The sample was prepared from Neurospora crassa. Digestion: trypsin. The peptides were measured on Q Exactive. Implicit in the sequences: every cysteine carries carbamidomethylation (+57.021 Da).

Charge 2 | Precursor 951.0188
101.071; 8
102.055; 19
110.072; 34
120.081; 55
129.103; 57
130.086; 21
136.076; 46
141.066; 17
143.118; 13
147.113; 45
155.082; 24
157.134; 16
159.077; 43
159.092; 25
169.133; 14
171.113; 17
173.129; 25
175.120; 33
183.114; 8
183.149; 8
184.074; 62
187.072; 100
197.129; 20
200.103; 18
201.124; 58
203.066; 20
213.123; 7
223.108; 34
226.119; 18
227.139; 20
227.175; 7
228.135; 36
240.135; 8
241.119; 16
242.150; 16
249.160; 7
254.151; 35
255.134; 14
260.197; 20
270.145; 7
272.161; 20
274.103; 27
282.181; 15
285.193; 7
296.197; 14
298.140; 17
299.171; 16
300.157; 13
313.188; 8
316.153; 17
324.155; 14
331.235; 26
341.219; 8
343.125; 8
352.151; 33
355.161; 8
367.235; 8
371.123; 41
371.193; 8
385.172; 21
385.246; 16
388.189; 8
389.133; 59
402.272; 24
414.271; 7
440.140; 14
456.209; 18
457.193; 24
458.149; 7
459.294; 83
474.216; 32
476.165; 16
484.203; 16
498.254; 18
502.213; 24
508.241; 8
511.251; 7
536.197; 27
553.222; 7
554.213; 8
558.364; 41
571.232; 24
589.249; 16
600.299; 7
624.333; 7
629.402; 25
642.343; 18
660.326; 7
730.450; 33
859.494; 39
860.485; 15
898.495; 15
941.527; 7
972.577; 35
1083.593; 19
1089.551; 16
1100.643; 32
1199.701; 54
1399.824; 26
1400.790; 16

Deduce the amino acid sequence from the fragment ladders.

Since the precursor at m/z 951.0188 has charge 2+, its neutral mass is 1900.023 Da.

y ions: C-terminus first, starting mass water plus a proton (19.018):
y1 147.113: +128.095 = K
y2 260.197: +113.084 = L/I
y3 331.235: +71.038 = A
y4 402.272: +71.037 = A
y5 459.294: +57.022 = G
y6 558.364: +99.070 = V
y7 629.402: +71.038 = A
y8 730.450: +101.048 = T
y9 859.494: +129.044 = E
y10 972.577: +113.083 = L/I
y11 1100.643: +128.066 = Q
y12 1199.701: +99.058 = V
y14 1399.824: +200.123 = a gap, perhaps L/I + S, or T + V
Remainder from the last y ion to MH+: 501.21 = an unassigned stretch

b ladder as read from the N-terminus, with a proton (1.007) as the base:
b? 187.072: +186.065 = a gap, perhaps W, or A + D, or E + G
b? 274.103: +87.031 = S
b? 389.133: +115.030 = D
b? 502.213: +113.080 = L/I
b? 589.249: +87.036 = S

From b 589.249, y 1199.701 and the neutral mass: 113.09 = L/I

Together the steps give <gap 186.065>SDLSLVQLETAVGAALK, with each open stretch written as its mass. L stands for leucine or isoleucine, which have the same mass.

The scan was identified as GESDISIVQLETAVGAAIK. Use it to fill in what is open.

- GE: calculated 186.064, observed 186.065
The whole peptide comes to 1900.015 Da, against 1900.023 measured.

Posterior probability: 0.99
Ions assigned:
mz,ion
187.072,b2
459.294,y5
389.133,b4
129.103,y1-H2O
1199.701,y12
147.113,y1
159.077,a2
558.364,y6
371.123,b4-H2O
859.494,y9
228.135,AVG internal
972.577,y10
254.151,TAV-H2O internal
730.450,y8
1100.643,y11
274.103,b3
331.235,y3
1399.824,y14
629.402,y7
571.232,b6-H2O
402.272,y4
502.213,b5
130.086,y1-NH3
260.197,y2
272.161,TAV internal
102.055,imm E
200.103,GAA internal
298.140,SDI-H2O internal
316.153,SDI internal
484.203,b5-H2O
589.249,b6
299.171,AVGA internal
385.246,y4-NH3
341.219,IVQ internal
313.188,GAAI internal
101.071,imm Q
371.193,QLE internal